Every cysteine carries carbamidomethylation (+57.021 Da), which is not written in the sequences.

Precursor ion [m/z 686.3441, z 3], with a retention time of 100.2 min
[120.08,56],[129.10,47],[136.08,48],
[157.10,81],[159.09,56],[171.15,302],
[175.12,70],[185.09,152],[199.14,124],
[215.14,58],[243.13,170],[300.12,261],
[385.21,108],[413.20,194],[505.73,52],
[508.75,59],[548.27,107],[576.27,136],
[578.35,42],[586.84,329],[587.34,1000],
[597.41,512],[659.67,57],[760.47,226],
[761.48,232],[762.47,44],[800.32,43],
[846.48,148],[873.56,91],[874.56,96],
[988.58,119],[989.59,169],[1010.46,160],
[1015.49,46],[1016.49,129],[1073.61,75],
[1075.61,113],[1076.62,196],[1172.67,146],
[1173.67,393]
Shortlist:
- GKITFSQWVPLMDESYR, probability 0.60
Labelled peaks: 175.12 y(1) +R, 800.32 y(6), 1010.46 y(8) +PL, 505.73 y(8) 2+, 120.08 immonium F, 136.08 immonium Y, 159.09 immonium W
Another precursor seems to contribute: VVPSDLYPLVLR, 2+, precursor 685.91. Ions: 199.14 b(2), 597.41 y(5), 760.47 y(6), 873.56 y(7), 988.58 y(8), 1075.61 y(9), 1172.67 y(10)

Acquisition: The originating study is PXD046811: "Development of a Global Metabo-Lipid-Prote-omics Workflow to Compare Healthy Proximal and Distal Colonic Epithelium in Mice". The material is from Mus musculus. MTBE/MeOH/NH4Cl extraction; protein pellet lysed in urea, reduced, alkylated, trypsin digested, C18 desalted; nanoLC Q Exactive HF-X, DDA, positive mode. Conditions of this sample: genotype: wild type; health: healthy. Protease: trypsin. The fragmentation method was HCD, and the measurements were made on Q Exactive HF-X.